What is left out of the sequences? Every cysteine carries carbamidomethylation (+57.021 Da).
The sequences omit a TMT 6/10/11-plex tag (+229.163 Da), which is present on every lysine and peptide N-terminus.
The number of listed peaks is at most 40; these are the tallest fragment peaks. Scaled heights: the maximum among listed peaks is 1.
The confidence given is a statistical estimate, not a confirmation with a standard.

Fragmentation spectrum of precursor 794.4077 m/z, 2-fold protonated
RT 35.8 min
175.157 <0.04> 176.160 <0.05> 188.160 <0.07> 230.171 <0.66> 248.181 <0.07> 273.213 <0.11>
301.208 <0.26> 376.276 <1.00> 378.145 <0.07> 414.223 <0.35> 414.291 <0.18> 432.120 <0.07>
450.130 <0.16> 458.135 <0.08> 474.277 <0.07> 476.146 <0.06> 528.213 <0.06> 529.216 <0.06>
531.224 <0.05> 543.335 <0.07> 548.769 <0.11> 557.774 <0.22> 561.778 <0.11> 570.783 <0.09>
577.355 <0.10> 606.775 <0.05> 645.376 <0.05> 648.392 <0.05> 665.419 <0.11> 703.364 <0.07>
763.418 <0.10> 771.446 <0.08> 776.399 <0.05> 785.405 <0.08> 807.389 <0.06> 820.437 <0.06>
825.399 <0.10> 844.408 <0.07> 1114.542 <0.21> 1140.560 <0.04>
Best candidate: unassigned

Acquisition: The sample was sourced from Mus musculus. Conditions of this sample: strain: C57BL/6 background; material: tibialis anterior muscle; health: mixed: healthy and Duchenne muscular dystrophy models; multiplexed genotypes: wild type, mdx, mdx52 (3 mice each); fraction: IEF fraction 29. Protein cleavage by trypsin. The fragmentation method was HCD, and the measurements were made on Q Exactive.